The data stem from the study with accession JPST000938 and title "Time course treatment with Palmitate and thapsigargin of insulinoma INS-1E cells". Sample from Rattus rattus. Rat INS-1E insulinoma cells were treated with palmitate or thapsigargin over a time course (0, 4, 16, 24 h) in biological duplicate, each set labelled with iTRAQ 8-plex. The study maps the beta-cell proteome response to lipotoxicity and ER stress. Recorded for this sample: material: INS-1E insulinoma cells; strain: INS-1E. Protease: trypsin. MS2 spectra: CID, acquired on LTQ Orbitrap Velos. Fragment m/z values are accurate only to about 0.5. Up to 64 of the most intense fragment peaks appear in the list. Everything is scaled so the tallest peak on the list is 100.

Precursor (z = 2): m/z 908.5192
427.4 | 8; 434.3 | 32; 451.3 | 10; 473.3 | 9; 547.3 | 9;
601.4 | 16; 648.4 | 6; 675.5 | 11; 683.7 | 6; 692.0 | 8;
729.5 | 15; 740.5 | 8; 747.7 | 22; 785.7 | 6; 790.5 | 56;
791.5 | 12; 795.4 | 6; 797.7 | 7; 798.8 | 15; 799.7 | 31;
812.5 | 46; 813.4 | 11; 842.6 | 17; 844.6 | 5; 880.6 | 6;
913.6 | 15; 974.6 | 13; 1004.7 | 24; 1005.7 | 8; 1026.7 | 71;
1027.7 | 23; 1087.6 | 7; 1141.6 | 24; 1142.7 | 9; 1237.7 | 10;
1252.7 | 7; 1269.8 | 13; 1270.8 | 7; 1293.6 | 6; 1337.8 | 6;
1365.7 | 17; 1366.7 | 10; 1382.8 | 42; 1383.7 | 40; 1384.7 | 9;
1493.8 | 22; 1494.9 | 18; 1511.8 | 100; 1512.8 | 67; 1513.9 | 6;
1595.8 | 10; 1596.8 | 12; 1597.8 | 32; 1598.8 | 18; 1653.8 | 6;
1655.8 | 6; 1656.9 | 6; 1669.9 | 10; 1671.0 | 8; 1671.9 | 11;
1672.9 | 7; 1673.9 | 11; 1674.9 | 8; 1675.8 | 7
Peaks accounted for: -
Assignment: no confident match
Observed mass: 1815.024 Da